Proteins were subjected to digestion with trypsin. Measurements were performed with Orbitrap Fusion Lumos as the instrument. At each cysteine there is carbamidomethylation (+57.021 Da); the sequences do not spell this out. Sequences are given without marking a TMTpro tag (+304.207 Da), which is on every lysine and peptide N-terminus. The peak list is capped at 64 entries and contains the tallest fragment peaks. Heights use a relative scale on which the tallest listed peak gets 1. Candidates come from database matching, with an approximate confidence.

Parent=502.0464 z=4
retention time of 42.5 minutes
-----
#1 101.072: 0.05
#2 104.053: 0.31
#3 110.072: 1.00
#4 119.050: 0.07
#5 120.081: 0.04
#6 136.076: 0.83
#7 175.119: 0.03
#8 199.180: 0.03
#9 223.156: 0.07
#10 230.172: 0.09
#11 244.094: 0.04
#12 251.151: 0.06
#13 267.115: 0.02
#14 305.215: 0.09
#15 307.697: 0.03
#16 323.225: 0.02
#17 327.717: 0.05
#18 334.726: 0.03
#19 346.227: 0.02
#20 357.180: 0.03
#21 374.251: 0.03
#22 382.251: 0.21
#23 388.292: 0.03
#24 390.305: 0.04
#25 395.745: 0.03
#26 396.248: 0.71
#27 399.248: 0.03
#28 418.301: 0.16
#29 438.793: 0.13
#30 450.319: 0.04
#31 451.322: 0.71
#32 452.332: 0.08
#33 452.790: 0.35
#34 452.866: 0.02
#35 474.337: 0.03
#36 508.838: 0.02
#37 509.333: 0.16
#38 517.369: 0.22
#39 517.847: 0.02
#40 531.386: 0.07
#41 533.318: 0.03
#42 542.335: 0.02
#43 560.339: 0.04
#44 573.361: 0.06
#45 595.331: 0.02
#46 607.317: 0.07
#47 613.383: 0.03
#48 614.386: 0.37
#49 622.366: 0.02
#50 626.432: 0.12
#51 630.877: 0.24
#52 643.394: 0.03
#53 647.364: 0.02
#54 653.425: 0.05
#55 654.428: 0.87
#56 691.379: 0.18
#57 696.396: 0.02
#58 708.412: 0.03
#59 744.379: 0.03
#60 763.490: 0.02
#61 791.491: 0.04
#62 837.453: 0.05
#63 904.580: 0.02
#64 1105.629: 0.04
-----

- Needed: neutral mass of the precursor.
  Subtract 1.00728 from the m/z and multiply the result by 4: 2004.156 Da.

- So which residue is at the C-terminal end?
  That is lysine (K).

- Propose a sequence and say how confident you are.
  LVHHILQDMYK
ID confidence: 99%

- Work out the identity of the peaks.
  101.072: imm Q | 104.053: imm M | 110.072: imm H | 136.076: imm Y | 223.156: int HI-28 | 244.094: int QD | 251.151: int HI | 305.215: tag ion | 307.697: y2(2+) | 327.717: b3(2+) | 357.180: int LQD | 390.305: a1 | 396.248: b4(2+) | 418.301: b1 | 451.322: y1 | 452.790: b5(2+) | 509.333: b6(2+) | 517.369: b2 | 573.361: b7(2+) | 614.386: y2 | 622.366: b8-17(2+) | 626.432: a3 | 630.877: b8(2+) | 654.428: b3 | 696.396: b9(2+) | 763.490: a4 | 791.491: b4 | 904.580: b5

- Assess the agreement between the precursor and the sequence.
  The error is +4.4 ppm relative to the theoretical m/z of 502.0442.